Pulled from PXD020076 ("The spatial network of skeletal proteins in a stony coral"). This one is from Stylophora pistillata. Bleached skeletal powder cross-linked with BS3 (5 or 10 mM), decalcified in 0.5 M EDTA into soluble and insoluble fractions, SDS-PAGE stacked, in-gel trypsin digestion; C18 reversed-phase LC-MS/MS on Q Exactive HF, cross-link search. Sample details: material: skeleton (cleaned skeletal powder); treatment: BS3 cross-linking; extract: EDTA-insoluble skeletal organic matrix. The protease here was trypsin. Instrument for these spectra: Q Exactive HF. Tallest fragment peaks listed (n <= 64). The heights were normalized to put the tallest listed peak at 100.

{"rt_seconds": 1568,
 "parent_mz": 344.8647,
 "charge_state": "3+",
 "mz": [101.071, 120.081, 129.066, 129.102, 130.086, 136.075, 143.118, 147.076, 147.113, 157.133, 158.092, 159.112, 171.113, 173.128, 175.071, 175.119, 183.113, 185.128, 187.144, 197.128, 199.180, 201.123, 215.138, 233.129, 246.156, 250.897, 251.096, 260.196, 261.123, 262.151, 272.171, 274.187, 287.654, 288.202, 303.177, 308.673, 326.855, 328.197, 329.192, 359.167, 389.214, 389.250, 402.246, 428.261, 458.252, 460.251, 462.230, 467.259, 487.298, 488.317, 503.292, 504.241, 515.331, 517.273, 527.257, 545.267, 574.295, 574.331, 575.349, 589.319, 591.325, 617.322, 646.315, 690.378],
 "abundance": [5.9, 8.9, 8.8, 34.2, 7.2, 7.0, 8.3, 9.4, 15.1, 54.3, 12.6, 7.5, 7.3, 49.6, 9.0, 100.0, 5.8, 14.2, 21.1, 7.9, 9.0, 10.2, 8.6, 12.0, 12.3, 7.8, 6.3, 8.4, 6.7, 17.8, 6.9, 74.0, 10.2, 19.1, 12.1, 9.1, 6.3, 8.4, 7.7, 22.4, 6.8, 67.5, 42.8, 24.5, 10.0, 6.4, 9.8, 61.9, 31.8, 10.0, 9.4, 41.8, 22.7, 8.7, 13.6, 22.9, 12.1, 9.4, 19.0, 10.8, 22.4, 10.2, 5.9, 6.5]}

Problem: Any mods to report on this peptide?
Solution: Yes: deamidation on N4.

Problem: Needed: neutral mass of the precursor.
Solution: 1031.572 Da. Working: subtract the proton mass 1.00728 from the m/z, then multiply by 3.

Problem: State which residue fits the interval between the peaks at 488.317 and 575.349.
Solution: The observed gap, 87.032, agrees with the residue mass of serine (S), 87.032.

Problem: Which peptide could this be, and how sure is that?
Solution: VSRN[+0.9840]SVTIR
Assignment confidence: very strong

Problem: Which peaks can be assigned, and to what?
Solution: y1 175.119, y3 389.250, y8^2+ 467.259, b5 545.267, int. SRN[+0.9840] 359.167, y2 288.202, y5 575.349, b5-H2O 527.257, y1-NH3 158.092, y4 488.317, y8-H2O^2+ 458.252, a5 517.273, a2 159.112, y6 690.378

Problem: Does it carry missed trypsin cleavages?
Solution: Missed cleavages: 1; C-terminal to R3.

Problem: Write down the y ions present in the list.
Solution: y1, y2, y3, y4, y5, y6 and y8.

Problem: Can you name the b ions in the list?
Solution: b5.